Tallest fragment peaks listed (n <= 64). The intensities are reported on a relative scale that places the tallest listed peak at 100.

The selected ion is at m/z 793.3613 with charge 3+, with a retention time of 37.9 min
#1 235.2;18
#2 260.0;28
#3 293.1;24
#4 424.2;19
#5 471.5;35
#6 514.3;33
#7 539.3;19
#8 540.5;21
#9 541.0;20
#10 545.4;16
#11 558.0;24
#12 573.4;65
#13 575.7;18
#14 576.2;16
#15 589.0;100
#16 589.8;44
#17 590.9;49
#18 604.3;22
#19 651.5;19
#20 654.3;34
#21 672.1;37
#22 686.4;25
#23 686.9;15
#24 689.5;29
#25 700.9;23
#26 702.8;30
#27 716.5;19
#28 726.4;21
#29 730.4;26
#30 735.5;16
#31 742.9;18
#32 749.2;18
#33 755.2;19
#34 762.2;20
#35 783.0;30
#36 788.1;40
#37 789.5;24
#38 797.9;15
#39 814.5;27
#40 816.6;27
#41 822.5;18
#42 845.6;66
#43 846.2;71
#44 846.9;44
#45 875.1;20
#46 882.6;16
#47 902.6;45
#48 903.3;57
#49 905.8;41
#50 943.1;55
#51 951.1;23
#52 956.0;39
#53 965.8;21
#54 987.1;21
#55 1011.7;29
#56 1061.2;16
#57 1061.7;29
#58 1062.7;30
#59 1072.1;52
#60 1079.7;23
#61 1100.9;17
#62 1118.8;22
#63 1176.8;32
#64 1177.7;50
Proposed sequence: ADDGTDNPDVSDPHQQIPSEIK
Match confidence: 0.90
Modifications: none
Chemical formula: C98H152N28O41
Calculated monoisotopic mass: 2377.0670 Da
Intensity explained: 25%
Bonds covered: 7 of 21
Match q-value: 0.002
Protein match: DNA replication licensing factor MCM7 (MCM7, P43299)
Neutral mass: 2377.062 Da
Peak assignments:
* 573.4 = y5
* 686.4 = y6
* 814.5 = y7
* 1079.7 = y9
* 540.5 = y9++
* 1176.8 = y10
* 589.0 = y10++
* 845.6 = y15++
* 902.6 = y16++
* 689.5 = b7
* 783.0 = b15++
* 1061.7 = y9-H2O

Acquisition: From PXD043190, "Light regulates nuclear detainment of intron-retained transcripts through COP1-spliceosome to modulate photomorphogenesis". Material from Arabidopsis thaliana was analysed. Sample details: genotype: DCS4 overexpression (Flag tag); treatment: immunoprecipitation bait DCS4 (Flag tag). The enzyme used for digestion was trypsin. Acquired on Orbitrap Fusion with HCD. MS2 resolution: low (0.5 m/z tolerance).